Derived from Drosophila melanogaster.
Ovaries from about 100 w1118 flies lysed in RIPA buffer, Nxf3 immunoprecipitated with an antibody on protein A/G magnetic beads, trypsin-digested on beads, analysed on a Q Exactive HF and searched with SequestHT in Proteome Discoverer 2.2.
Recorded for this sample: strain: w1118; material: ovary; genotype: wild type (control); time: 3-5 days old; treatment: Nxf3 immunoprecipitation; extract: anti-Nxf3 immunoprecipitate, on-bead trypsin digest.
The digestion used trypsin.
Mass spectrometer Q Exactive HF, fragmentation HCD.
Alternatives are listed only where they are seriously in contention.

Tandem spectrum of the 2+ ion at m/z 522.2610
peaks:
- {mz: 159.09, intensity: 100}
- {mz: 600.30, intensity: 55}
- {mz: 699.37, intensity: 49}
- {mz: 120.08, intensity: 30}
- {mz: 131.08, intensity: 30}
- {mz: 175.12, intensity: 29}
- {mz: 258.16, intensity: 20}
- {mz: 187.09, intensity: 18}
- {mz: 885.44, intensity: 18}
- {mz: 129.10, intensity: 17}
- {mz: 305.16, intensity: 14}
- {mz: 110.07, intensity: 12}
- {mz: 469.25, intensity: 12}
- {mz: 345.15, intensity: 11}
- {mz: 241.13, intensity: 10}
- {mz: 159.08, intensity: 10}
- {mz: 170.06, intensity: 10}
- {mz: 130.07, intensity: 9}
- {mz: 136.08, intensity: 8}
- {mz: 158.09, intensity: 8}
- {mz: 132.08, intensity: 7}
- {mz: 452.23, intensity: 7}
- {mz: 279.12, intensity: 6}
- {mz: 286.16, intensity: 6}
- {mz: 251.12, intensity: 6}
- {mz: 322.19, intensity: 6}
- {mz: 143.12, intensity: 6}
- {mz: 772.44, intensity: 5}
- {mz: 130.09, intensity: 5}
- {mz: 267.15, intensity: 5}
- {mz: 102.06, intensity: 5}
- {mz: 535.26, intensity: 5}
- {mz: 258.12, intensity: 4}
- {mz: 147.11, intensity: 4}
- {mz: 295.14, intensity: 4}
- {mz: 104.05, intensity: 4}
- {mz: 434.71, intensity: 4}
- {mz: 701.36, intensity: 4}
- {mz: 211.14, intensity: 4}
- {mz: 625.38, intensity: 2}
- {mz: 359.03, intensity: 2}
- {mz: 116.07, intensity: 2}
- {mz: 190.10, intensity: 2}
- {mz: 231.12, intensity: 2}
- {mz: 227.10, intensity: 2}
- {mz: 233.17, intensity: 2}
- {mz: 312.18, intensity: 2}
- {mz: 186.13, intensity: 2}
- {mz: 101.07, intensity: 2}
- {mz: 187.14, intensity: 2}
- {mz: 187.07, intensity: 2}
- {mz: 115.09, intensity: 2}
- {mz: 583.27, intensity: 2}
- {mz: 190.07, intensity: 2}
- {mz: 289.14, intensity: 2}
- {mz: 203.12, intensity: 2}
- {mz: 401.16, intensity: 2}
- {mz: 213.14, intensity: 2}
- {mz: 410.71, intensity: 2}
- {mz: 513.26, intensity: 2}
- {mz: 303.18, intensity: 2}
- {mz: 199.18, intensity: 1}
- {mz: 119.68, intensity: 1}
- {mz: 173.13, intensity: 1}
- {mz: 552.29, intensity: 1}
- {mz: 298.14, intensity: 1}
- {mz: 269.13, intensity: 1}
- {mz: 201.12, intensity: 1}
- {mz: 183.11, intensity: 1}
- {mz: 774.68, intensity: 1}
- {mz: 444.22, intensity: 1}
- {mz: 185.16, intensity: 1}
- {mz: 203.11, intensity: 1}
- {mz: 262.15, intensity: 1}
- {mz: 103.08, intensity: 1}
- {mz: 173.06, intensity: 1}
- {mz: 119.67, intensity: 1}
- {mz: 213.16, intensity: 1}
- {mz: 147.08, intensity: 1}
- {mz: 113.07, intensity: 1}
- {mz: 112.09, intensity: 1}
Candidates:
  SAWVMFFR [99%]
Modified residues: none | Precursor mass error: +1.5 ppm | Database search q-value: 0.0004 | Protein: Lipid droplet assembly factor 1, isoform C (Ldaf1, M9PIQ9) | Position in protein: 211-218
Assignments: 104.05 imm M, 112.09 imm R-NH3, 120.08 imm F, 131.08 a_2, 158.09 y_1-NH3, 159.08 b_2, 159.09 imm W, 175.12 y_1, 203.12 int VM-CO, 231.12 int VM, 251.12 int MF-CO, 258.12 int AW, 258.16 int WV-CO, 267.15 int FF-CO, 279.12 int MF, 286.16 int WV, 295.14 int FF, 305.16 y_2-NH3, 322.19 y_2, 345.15 b_3, 434.71 y_6-NH3^2, 444.22 b_4, 452.23 y_3-NH3, 469.25 y_3, 513.26 prec-H2O^2, 583.27 y_4-NH3, 600.30 y_4, 699.37 y_5, 885.44 y_6